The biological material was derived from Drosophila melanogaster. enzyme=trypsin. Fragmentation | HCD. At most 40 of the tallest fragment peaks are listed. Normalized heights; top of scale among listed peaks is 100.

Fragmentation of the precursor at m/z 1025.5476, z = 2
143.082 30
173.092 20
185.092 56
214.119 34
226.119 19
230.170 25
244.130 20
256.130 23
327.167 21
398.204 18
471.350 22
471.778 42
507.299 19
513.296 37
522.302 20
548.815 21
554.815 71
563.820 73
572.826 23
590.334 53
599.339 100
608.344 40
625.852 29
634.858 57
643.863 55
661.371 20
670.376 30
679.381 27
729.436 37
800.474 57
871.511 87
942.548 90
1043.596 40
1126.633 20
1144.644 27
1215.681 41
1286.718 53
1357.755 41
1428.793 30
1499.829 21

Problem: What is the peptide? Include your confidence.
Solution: LK[TMT6plex]EEAAATTAAAAAATTTSA
Reliability: 98%

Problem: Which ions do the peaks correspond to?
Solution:
- b2, 471.35
- b4, 729.44
- b5, 800.47
- b6, 871.51
- b7, 942.55
- b8, 1043.60
- b9, 1144.64
- b10, 1215.68
- b10²⁺, 608.34
- b11, 1286.72
- b11²⁺, 643.86
- b12, 1357.76
- b12²⁺, 679.38
- b13, 1428.79
- b14, 1499.83
- b9-H2O, 1126.63
- b10-H2O²⁺, 599.34
- b11-H2O²⁺, 634.86
- b12-H2O²⁺, 670.38
- int(AA), 143.08
- int(AT), 173.09
- int(AAA), 214.12
- int(AAT-H2O), 226.12
- int(AAT), 244.13
- tag ion, 230.17

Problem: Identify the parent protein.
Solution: Large ribosomal subunit protein uL3 (RpL3, O16797), residues 397 to 416; it is shared, with other genes numbering 2.

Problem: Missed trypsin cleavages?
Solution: Yes: after K2 (1 in all).

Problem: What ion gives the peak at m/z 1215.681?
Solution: You are looking at b10 at m/z 1215.681, which corresponds to the first 10 residues (LKEEAAATTA), charge 1+.

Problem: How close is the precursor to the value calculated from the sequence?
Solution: That is an error of +0.7 ppm, since the calculated m/z is 1025.5469.